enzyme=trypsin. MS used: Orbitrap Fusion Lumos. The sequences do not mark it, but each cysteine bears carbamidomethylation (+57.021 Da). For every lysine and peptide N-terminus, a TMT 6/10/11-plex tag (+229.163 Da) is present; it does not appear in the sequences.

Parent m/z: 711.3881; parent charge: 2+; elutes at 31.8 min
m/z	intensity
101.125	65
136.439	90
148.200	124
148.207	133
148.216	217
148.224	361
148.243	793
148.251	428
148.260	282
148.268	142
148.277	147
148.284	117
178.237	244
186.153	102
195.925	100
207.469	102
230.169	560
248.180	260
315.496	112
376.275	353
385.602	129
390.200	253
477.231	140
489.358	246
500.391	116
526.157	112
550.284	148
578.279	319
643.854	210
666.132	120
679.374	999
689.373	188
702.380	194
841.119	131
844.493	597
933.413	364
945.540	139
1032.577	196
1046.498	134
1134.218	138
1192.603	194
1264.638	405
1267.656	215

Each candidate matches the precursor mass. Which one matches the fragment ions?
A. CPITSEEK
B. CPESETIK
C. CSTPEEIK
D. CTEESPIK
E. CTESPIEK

C fits best. Tally of matched b and y ions: 4 for A, 6 for B, 10 for C, 6 for D and 4 for E.

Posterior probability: 0.98
Peaks accounted for: y1 at 376.275, y2 at 489.358, y5 at 844.493, y6 at 945.540, y7 at 1032.577, b1 at 390.200, b2 at 477.231, b3 at 578.279, b6 at 933.413, b7 at 1046.498, a3 at 550.284, p-H2O++ at 702.380, whole tag at 230.169